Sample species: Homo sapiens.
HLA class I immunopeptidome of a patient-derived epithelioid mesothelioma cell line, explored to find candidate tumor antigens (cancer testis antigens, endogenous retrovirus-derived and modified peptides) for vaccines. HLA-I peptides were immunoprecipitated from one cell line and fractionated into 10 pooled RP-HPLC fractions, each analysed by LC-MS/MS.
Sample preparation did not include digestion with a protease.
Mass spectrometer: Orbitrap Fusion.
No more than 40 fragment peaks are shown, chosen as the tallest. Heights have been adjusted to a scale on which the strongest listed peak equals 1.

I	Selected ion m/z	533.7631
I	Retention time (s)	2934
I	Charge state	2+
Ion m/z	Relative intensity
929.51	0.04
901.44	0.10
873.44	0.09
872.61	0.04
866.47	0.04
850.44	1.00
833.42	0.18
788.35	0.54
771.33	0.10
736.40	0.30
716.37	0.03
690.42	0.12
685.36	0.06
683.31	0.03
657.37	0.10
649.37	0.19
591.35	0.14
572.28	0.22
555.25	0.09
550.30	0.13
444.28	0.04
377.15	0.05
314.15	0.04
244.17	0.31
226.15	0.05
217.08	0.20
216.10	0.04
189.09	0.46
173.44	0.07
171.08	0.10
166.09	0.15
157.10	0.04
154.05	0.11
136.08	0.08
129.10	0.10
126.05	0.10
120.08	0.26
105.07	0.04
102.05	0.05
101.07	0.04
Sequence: SENSVRDIF - 99%
PTMs: none | Mass error: +2.4 ppm | Share of listed intensity explained: 64% | Bond coverage: 6 of 8 | From protein: Rho-related GTP-binding protein RhoE (RND3, P61587) | Location: 182-190 | Species: Homo sapiens | Observed mass: 1065.512 Da | Residues whose order the peaks leave open: S1-E2, R6-D7
Fragment assignments: y1 = 166.09 | y4 = 550.30 | y5 = 649.37 | y6 = 736.40 | y7 = 850.44 | b2 = 217.08 | b7 = 788.35 | b8 = 901.44 | y7-NH3 = 833.42 | b7-NH3 = 771.33 | a2 = 189.09 | a8 = 873.44 | imm E = 102.05 | imm F = 120.08